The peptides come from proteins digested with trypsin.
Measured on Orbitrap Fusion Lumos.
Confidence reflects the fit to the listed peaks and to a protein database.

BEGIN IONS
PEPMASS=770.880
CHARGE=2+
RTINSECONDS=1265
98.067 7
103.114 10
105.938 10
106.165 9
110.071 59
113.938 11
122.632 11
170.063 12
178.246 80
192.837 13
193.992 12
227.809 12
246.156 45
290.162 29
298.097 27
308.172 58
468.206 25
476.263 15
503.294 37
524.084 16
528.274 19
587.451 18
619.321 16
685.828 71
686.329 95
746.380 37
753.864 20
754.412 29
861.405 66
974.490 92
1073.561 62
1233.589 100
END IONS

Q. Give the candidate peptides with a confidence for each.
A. GIHC[Carbamidomethyl]VIDQDKEAR
Assignment confidence: very strong

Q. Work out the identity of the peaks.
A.
- 110.07: imm H
- 246.16: y2
- 290.16: b3-H2O
- 298.10: int. HC[Carbamidomethyl]
- 308.17: b3
- 468.21: b4
- 503.29: y4
- 528.27: y9-H2O^2
- 685.83: y11^2
- 686.33: y11^2 13C
- 746.38: y6
- 861.41: y7
- 974.49: y8
- 1073.56: y9
- 1233.59: y10

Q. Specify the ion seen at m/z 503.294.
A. That peak, m/z 503.294, is y4: the last 4 residues (KEAR), charge 1+.